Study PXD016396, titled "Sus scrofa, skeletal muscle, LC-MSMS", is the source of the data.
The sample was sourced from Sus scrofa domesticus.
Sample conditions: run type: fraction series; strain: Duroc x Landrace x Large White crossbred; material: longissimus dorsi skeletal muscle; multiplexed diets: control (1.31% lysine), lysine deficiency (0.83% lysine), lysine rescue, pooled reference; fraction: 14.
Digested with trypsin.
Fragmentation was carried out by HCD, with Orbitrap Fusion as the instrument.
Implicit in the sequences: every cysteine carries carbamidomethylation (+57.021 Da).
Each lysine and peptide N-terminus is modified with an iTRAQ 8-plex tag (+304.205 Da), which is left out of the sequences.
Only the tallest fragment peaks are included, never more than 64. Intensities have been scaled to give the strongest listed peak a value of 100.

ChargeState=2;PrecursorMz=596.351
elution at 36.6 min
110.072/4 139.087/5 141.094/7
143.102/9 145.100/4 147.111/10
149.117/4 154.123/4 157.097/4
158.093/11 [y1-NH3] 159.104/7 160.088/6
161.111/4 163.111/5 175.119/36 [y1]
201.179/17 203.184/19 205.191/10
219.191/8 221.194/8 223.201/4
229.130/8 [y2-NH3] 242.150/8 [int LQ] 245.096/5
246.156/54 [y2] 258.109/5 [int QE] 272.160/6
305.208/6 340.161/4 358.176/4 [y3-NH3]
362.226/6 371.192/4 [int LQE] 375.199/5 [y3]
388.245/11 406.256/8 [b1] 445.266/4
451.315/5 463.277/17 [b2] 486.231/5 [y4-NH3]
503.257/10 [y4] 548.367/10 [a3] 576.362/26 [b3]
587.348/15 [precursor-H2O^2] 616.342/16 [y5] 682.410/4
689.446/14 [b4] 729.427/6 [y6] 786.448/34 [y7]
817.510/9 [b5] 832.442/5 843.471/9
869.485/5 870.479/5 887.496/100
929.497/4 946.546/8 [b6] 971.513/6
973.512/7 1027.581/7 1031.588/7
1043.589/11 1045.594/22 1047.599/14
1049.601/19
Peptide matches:
- TGILQEAR (99%)
Modified residues: only the fixed ones
Residues the ladder does not order: none